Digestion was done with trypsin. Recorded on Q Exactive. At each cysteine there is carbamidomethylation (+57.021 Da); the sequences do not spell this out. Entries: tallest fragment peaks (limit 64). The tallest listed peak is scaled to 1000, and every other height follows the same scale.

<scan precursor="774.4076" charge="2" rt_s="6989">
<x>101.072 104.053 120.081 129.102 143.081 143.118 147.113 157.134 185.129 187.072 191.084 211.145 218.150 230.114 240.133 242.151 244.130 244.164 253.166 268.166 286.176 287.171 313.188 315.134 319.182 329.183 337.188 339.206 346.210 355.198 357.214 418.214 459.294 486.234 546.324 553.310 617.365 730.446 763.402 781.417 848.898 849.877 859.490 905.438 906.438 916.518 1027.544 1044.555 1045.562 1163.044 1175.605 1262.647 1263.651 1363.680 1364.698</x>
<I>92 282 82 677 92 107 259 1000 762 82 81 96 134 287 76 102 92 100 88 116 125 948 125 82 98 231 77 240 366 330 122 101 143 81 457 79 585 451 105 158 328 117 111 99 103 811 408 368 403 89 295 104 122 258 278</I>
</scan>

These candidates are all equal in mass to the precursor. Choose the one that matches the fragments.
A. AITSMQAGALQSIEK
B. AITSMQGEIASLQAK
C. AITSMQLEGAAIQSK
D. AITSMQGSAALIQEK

Option B, AITSMQGEIASLQAK. Matched b and y ions by option: 8 for A, 15 for B, 10 for C and 9 for D.

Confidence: 0.99
Fragment matches: imm Q at 101.07; imm M at 104.05; y1-18 at 129.10; y1 at 147.11; a2 at 157.13; b2 at 185.13; GE internal at 187.07; y2 at 218.15; LQ internal at 242.15; b3-18 at 268.17; b3 at 286.18; LQA internal at 313.19; y3-17 at 329.18; y3 at 346.21; b4-18 at 355.20; y7-17^2 at 357.21; y4 at 459.29; b5-18 at 486.23; y5 at 546.32; y6 at 617.37; y7 at 730.45; y8 at 859.49; y9 at 916.52; y10-17 at 1027.54; y10 at 1044.56; y10 iso1 at 1045.56; y11 at 1175.61; y12 at 1262.65; y12 iso1 at 1263.65; y13 at 1363.68